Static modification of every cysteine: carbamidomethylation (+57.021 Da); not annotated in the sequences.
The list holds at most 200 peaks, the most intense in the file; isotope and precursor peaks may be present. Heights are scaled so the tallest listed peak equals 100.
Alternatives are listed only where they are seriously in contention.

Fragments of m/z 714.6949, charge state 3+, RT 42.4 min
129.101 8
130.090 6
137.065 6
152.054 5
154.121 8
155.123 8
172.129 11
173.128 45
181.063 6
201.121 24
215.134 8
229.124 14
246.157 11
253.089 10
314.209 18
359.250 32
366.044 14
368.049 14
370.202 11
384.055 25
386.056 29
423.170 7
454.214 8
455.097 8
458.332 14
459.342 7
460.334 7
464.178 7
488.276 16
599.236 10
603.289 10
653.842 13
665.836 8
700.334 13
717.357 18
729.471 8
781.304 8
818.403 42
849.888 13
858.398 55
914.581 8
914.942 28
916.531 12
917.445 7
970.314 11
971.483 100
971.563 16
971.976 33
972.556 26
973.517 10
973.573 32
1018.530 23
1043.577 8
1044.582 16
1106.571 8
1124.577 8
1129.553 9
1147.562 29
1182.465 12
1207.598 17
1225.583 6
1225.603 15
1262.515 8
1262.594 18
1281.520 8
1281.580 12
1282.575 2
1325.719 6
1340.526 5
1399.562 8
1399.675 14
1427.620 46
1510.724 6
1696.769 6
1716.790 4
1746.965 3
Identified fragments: [(246.157, "y2"), (717.357, "y6"), (818.403, "y7"), (1018.530, "y9"), (1147.562, "y10"), (1262.594, "y11"), (700.334, "y12 2+"), (858.398, "y15 2+"), (914.942, "y16 2+"), (971.483, "y17 2+"), (201.121, "b2"), (314.209, "b3"), (1225.603, "b11"), (1129.553, "y10-H2O"), (849.888, "y15-NH3 2+"), (1207.598, "b11-H2O"), (653.842, "b12-H2O 2+"), (173.128, "a2"), (971.976, "y17 2+ isotope")]
Proposed sequence: TVLISTQHDETVTNDEIAR
ID confidence: 0.99
Molecular formula: C89H148N26O35
Calculated monoisotopic mass: 2141.0600 Da
Bonds covered: 11 of 18
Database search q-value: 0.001
Precursor neutral mass: 2141.063 Da
Specificity: one end was not made by the enzyme
Order not fixed by the main ion series: T1-V2, S5-Q7, N14-I17, A18-R19

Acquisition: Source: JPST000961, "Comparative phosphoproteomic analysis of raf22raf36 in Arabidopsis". Organism: Arabidopsis thaliana. Protease for the digest: trypsin. Instrument of acquisition: TripleTOF 5600.